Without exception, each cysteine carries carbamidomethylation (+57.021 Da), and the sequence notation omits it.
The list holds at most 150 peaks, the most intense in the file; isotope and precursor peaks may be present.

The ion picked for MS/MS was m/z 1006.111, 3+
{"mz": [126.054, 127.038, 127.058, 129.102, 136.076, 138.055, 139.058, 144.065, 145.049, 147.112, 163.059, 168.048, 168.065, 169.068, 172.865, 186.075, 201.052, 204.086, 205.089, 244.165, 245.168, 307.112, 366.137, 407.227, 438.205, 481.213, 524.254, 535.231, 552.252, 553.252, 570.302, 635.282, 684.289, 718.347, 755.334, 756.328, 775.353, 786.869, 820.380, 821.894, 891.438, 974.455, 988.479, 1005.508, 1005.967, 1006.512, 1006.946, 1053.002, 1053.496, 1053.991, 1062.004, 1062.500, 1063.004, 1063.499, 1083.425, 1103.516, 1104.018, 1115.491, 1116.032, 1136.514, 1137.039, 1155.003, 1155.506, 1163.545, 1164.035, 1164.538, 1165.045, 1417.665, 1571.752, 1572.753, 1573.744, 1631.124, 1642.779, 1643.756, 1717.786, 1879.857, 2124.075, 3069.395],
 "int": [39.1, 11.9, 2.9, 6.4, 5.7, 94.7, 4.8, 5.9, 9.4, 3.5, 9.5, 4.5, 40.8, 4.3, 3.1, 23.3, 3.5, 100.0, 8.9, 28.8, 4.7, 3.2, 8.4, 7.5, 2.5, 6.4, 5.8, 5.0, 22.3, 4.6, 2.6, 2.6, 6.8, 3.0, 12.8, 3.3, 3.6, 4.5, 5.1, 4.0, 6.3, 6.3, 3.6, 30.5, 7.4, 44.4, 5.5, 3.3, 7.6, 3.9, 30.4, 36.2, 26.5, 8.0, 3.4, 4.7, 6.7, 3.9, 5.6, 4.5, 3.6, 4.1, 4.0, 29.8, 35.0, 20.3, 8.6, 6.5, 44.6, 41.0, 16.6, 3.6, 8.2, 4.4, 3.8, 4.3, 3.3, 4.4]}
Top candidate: N(HexNAc2Hex3)ATGHAPGPPFNAASYYYPK picked at isotope +1
Reliability: 90%
Other possibilities: none found
Modified residues: an N-glycan of composition HexNAc2Hex3 on N1
Calculated mass: 3014.3081 Da
Matched intensity: 65%
Identified fragments: 129.102: y1-18 | 136.076: immonium Y | 138.055: HexNAc fragment oxonium | 139.058: HexNAc fragment oxonium 13C | 144.065: HexNAc fragment oxonium | 147.112: y1 | 168.065: HexNAc-2H2O oxonium | 169.068: HexNAc-2H2O oxonium 13C | 186.075: HexNAc-H2O oxonium | 204.086: HexNAc oxonium | 205.089: HexNAc oxonium 13C | 244.165: y2 | 245.168: y2 13C | 366.137: HexHexNAc oxonium | 407.227: y3 | 481.213: b5 | 524.254: b11^2+ | 535.231: b6-17 | 552.252: b6 | 553.252: b6 13C | 570.302: y4 | 820.380: y6 | 821.894: y15^2+ | 891.438: y7 | 1062.004: Y0^2+ | 1062.500: Y0^2+ 13C | 1063.004: Y0^2+ 13C2 | 1063.499: Y0^2+ 13C3 | 1163.545: Y1^2+ | 1417.665: y12 | 1571.752: y14 | 1572.753: y14 13C | 1573.744: y14 13C2 | 1642.779: y15 | 1879.857: b18

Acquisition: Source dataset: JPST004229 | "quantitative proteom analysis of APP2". Taxonomy: Arabidopsis thaliana. Protein digestion was performed with trypsin. Instrument: Orbitrap Exploris 480, HCD.